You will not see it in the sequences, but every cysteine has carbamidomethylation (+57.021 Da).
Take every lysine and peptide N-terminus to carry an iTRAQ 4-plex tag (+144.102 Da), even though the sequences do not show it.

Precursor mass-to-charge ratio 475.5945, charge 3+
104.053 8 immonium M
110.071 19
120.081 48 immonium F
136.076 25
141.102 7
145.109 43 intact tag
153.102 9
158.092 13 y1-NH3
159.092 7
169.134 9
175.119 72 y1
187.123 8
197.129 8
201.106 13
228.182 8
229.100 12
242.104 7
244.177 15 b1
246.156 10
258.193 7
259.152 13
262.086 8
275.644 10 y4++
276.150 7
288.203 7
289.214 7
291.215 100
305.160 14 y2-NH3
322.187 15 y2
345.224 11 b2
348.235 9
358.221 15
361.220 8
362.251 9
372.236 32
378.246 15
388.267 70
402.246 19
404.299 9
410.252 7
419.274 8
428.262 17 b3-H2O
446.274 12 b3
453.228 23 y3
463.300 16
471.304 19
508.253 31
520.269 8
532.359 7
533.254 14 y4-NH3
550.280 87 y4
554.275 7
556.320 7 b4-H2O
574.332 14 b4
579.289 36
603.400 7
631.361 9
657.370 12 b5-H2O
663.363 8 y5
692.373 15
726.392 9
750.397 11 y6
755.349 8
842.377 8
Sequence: VTTQTSLPMFR
P(correct): 99%
Mods: only the fixed ones | Elemental formula: C60[13C]3H105N16[15N]O18S | Mass error: +0.1 ppm | Intensity explained: 40% | Bond coverage: 10 of 10 | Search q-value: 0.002 | Protein: Sorting nexin-1 (Snx1, Q9WV80) | Location: 167-177 | Neutral mass: 1423.762 Da | Residues whose order the peaks leave open: none

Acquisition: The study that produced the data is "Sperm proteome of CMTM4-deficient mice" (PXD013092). The origin of the sample is Mus musculus. Conditions of this sample: material: sperm; itraq mix: Cmtm4 knockout and wild type. The peptides come from proteins digested with trypsin. Mass spectrometer used: Q Exactive.